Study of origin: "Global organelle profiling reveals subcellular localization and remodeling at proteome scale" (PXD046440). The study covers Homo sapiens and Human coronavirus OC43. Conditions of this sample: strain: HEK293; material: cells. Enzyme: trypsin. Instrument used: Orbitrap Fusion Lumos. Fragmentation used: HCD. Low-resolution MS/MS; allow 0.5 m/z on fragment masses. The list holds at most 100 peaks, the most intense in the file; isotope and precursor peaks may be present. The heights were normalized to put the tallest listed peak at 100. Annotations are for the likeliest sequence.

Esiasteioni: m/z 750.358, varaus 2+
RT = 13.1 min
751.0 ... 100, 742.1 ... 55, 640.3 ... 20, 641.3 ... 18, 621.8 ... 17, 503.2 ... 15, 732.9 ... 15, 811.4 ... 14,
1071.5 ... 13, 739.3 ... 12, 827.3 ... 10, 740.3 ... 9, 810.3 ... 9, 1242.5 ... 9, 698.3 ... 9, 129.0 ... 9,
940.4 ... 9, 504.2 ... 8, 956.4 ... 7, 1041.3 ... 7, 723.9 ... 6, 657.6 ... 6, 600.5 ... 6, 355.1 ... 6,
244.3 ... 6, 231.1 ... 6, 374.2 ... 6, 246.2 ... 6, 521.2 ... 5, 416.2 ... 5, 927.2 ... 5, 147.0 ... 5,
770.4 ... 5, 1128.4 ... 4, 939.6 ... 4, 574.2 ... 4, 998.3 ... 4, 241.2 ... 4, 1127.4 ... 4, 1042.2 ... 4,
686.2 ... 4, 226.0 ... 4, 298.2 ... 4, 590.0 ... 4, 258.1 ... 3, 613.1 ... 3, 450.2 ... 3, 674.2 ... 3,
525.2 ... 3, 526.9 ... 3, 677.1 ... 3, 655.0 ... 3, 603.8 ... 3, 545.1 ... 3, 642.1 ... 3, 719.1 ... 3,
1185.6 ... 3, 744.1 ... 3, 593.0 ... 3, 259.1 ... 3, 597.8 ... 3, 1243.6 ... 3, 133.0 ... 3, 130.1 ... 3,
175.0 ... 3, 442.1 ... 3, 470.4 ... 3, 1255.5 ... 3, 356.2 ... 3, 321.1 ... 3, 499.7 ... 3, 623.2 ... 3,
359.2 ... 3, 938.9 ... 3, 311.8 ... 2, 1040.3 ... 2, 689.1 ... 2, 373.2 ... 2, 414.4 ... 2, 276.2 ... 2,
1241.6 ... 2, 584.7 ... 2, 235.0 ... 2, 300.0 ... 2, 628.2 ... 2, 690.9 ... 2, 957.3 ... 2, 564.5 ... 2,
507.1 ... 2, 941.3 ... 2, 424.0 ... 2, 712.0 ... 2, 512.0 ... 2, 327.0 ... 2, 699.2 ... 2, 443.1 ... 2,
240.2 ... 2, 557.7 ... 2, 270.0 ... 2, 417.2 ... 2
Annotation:
175.0  y1
231.1  a2
246.2  y2
298.2  b3-H2O
355.1  b4-H2O
359.2  y3
373.2  b4
416.2  y4
417.2  y4 isotope
442.1  b5-H2O
503.2  y5
521.2  y10++
621.8  y13++
640.3  y6
739.3  y7
810.3  y8
939.6  y9
1127.4  y11
1241.6  y13
Leading candidate: EEGGSTEAVHSGLAR, very strong
Formula: C60H98N20O25
Matched intensity: 20%
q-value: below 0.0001
Protein match: Probable E3 ubiquitin-protein ligase HECTD4 (HECTD4, Q9Y4D8)
Taxon: Homo sapiens
Order taken from the database: none